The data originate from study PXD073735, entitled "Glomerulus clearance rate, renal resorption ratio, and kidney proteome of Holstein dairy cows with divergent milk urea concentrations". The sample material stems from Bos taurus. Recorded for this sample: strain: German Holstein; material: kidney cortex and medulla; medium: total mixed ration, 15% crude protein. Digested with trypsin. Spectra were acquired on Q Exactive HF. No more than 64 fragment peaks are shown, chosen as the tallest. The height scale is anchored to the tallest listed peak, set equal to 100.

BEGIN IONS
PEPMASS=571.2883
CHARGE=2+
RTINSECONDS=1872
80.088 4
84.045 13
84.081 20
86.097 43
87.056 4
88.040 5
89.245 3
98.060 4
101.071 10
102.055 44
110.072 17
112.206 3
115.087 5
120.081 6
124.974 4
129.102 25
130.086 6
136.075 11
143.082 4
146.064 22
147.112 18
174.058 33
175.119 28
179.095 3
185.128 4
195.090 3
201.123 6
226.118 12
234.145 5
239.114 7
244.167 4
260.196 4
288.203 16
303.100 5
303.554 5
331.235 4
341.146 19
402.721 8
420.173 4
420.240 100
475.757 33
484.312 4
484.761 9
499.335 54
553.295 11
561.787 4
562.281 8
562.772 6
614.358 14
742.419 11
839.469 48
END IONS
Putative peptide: (+42.01)-MEPQDPVKR - 99%
Mods: acetylation on the N-terminus | Formula: C48H80N14O16S | Mass error: +2.0 ppm | Intensity explained: 66% | Organism: Bos taurus | Order not shown by the fragments: P6-K8
Assigned peaks:
175.119 → y(1)
499.335 → y(4)
614.358 → y(5)
742.419 → y(6)
839.469 → y(7)
420.240 → y(7)^2
484.761 → y(8)^2
174.058 → b(1)
303.100 → b(2)
475.757 → y(8)-18^2
146.064 → a(1)
562.281 → p-18^2
562.772 → p-17^2
226.118 → int PQ
341.146 → int PQD
84.045 → immonium E-18
84.081 → immonium K-17
88.040 → immonium D
101.071 → immonium Q
102.055 → immonium E